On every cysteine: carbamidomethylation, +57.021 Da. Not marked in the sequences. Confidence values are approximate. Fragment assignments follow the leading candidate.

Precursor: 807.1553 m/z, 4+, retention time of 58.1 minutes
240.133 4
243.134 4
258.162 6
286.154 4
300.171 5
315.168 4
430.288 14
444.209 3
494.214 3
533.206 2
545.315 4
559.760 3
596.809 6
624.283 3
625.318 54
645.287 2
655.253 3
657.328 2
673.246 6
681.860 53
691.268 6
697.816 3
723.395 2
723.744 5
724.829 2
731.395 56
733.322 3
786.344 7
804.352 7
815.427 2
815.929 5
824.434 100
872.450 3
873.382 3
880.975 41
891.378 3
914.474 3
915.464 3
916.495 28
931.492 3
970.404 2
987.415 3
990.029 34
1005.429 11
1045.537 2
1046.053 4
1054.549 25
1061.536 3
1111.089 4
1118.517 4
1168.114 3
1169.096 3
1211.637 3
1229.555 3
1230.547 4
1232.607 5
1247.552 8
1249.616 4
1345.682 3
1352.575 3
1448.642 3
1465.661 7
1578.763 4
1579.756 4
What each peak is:
430.288,y3
545.315,y4
931.492,y8
596.809,y10²⁺
1249.616,y11
625.318,y11²⁺
681.860,y12²⁺
731.395,y13²⁺
824.434,y14²⁺
880.975,y15²⁺
916.495,y16²⁺
990.029,y17²⁺
1054.549,y18²⁺
1111.089,y19²⁺
1168.114,y20²⁺
1211.637,y21²⁺
533.206,b4
691.268,b6
804.352,b7
891.378,b8
1005.429,b9
1118.517,b10
559.760,b10²⁺
1247.552,b11
624.283,b11²⁺
697.816,b12²⁺
1465.661,b13
657.328,y5-NH3
914.474,y8-NH3
1061.536,y9-NH3
1232.607,y11-NH3
1345.682,y12-NH3
815.427,y14-H2O²⁺
815.929,y14-NH3²⁺
1045.537,y18-H2O²⁺
240.133,b2-H2O
786.344,b7-H2O
873.382,b8-H2O
987.415,b9-H2O
494.214,b9-H2O²⁺
1229.555,b11-H2O
1448.642,b13-NH3
724.829,b13-NH3²⁺
243.134,internal LE
258.162,internal WV-CO
286.154,internal WV
300.171,internal IW
315.168,internal ISN
444.209,internal SNLE
Candidates:
#1 EKCDSAISNLEFAIWVLGNFGTVEDVRR [99%]
Mods: only the fixed ones; Calculated mass: 3224.5924 Da; Explained intensity: 92%; Source protein: Choloylglycine hydrolase/NAAA C-terminal domain-containing protein (PMEA_00025239, A0AAU9XLN9); Residues: 120-147; Neutral mass: 3224.592 Da; Order taken from the database: E1-D4, S5-A6, N19-F20, G21-E24, V26-R28

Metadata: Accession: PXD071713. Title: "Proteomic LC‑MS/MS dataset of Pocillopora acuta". Species sampled: Pocillopora acuta. Sample details: material: whole larvae (pool of 10); time: stage 4 settler. The proteins underwent trypsin digestion. Spectra were acquired by HCD fragmentation; the instrument was Q Exactive HF.